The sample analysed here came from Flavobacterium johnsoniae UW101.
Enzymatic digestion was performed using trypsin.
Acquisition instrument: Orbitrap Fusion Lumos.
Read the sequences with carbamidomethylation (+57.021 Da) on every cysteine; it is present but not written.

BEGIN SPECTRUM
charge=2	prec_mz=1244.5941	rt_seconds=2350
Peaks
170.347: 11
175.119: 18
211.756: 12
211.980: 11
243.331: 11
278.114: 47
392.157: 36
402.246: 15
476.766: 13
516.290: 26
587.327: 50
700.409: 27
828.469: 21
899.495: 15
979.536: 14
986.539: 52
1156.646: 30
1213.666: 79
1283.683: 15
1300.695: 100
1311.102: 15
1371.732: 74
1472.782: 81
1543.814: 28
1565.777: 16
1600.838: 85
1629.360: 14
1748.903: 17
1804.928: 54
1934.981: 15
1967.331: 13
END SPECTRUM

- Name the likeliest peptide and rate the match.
  * YNNYEGFGATASGGLSAQIANNIR (0.99)

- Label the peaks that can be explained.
  y1 175.119; b2 278.114; b3 392.157; y3 402.246; y4 516.290; y5 587.327; y6 700.409; y7 828.469; y9 986.539; y11 1156.646; y12 1213.666; y13 1300.695; y14 1371.732; y15 1472.782; y16 1543.814; y17 1600.838; y19 1804.928